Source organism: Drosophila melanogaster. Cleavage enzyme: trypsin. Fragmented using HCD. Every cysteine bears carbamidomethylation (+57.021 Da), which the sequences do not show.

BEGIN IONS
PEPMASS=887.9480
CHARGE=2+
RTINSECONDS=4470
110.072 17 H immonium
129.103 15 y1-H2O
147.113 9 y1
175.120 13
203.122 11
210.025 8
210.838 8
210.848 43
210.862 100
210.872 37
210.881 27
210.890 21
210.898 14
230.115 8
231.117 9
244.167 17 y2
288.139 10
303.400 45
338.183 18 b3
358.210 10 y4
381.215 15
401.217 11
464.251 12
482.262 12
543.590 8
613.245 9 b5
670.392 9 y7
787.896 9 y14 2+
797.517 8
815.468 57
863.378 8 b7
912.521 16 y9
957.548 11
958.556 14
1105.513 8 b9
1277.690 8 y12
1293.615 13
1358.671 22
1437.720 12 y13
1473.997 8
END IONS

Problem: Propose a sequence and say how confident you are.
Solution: TVHCDHLIEAQIGGPK (fairly high, 90%)

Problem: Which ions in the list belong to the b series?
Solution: b3, b5, b7 and b9.

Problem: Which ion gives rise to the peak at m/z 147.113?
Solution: m/z 147.113 is due to y1, that is, the last residue (K), charge 1+.

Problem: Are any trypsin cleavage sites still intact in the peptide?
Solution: None present.